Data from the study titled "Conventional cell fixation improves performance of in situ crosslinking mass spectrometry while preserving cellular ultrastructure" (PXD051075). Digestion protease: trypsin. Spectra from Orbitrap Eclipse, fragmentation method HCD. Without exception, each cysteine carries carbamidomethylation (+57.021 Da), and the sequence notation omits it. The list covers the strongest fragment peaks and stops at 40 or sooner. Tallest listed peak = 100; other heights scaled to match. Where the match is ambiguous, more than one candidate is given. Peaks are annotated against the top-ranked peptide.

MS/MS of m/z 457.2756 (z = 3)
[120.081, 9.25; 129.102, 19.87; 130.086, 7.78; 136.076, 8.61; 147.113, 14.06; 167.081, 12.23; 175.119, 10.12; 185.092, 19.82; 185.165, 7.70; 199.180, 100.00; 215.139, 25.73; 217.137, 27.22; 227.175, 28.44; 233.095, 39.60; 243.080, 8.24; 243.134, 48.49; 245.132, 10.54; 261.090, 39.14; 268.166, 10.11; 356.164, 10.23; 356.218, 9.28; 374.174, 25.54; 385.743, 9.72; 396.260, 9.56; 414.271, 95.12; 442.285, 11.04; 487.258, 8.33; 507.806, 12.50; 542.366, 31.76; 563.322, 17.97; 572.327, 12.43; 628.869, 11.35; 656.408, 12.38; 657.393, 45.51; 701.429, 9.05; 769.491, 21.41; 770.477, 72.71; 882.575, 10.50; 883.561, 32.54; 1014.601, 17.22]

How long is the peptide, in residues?
It contains 12 residues.

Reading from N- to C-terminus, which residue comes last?
K, lysine.

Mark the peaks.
[(147.11, "y1 +K"), (414.27, "y4 +PGL"), (542.37, "y5 +K"), (657.39, "y6 +N(deam)"), (770.48, "y7 +L"), (385.74, "y7++"), (883.56, "y8 +I"), (442.29, "y8++"), (1014.60, "y9 +M"), (507.81, "y9++"), (572.33, "y10++ +E"), (628.87, "y11++ +L"), (227.18, "b2 +LL"), (356.22, "b3 +E"), (487.26, "b4 +M"), (129.10, "y1-H2O"), (130.09, "y1-NH3"), (396.26, "y4-H2O"), (563.32, "y10-H2O++"), (199.18, "a2"), (215.14, "int. LE-CO"), (217.14, "int. MI-CO"), (233.10, "int. EM-CO"), (243.08, "int. EM-H2O"), (243.13, "int. LE"), (245.13, "int. MI"), (261.09, "int. EM"), (268.17, "int. PGL"), (356.16, "int. LEM-H2O"), (374.17, "int. LEM")]

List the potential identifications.
LLEMILN(deam)KPGLK
Match confidence: almost certain, 98%

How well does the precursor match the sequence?
The error is -0.1 ppm relative to the theoretical m/z of 457.2756.

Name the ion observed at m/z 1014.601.
m/z 1014.601: y9, the last 9 residues (MILNKPGLK), charge 1+.

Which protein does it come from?
Aldo-keto reductase family 1 member C2 (AKR1C2, P52895, Homo sapiens), residues 172 to 183.

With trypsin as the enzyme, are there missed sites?
No missed sites.